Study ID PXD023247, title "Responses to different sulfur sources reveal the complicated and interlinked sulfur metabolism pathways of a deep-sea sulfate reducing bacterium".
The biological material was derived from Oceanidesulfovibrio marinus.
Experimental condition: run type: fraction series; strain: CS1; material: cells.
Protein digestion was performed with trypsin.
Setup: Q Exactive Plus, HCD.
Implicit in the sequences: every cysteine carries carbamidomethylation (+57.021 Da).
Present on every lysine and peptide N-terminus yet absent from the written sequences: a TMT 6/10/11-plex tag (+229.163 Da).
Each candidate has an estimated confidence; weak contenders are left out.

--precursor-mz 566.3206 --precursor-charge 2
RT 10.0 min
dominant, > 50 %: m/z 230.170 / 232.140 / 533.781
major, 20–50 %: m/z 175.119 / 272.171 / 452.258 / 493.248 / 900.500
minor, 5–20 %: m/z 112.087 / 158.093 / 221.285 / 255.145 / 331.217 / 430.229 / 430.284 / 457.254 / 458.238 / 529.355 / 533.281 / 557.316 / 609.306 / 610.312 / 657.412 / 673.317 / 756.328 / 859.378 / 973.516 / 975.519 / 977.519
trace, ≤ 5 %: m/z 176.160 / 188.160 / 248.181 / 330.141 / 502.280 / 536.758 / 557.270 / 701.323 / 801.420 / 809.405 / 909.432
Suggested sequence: TVVQQDGR
Probability: 99%
Formula: C44[13C]4H83N14[15N]O16
Precursor mass error: +1.7 ppm
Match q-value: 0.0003
Neutral mass: 1130.627 Da
Residues the ladder does not order: Q5-D6
Peaks accounted for:
112.087,imm. R-NH3
158.093,y1-NH3
175.119,y1
230.170,intact tag
232.140,y2
330.141,y3-NH3
331.217,b1
430.284,b2
529.355,b3
557.316,prec-H2O^2
657.412,b4
801.420,y7
900.500,b6